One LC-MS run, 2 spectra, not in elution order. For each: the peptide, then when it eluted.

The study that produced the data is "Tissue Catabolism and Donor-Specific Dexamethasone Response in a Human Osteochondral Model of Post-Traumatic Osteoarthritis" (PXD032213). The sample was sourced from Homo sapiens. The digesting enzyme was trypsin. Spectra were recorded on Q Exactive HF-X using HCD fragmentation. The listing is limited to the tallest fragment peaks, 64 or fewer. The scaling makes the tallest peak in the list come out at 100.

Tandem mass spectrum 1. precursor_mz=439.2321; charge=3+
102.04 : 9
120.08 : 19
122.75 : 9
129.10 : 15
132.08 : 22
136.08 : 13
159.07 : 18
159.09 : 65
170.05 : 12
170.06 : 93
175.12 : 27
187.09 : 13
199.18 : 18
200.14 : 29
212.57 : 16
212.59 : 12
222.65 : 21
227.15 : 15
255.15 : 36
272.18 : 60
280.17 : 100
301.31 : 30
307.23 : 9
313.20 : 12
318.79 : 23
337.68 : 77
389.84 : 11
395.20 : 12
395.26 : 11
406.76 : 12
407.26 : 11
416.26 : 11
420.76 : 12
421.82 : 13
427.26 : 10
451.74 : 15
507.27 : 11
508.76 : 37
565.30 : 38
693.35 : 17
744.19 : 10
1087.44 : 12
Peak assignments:
175.12: y1+ +R
222.65: y3++ +RI
280.17: y4++ +N[Deamidated]
337.68: y5++ +N[Deamidated]
395.20: y6++ +D
451.74: y7++ +L
508.76: y8++ +N
565.30: y9++ +I
272.18: a2+
159.09: immonium W
Likeliest peptide: WINLDN[Deamidated]N[Deamidated]RIR (0.99)
Elution time: 59.6 minutes

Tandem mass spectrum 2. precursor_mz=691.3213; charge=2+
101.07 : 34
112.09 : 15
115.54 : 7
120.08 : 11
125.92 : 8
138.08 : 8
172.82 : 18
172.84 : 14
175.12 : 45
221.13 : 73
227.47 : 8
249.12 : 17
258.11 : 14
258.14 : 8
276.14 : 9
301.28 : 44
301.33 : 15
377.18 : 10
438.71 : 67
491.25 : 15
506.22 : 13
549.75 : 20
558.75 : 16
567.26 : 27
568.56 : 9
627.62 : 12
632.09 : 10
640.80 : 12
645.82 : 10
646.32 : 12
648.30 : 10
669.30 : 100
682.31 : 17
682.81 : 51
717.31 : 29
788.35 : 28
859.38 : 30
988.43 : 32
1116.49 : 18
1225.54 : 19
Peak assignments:
175.12: y1+ +R
491.25: y3+ +C[Carbamidomethyl]R
438.71: y7++
567.26: y9++ +QE
640.80: y10++ +F
249.12: b2+ +TF
377.18: b3+ +Q
506.22: b4+ +E
648.30: b6+ +AA
717.31: y5-NH3+
788.35: y6-NH3+
859.38: y7-NH3+
988.43: y8-NH3+
1116.49: y9-NH3+
558.75: y9-NH3++
221.13: a2+
682.31: p-H2O++
682.81: p-NH3++
258.11: int. QE
276.14: int. FQ
101.07: immonium Q
112.09: immonium R-NH3
120.08: immonium F
Likeliest peptide: TFQEAANEC[Carbamidomethyl]RR (0.99)
Elution time: 34.9 minutes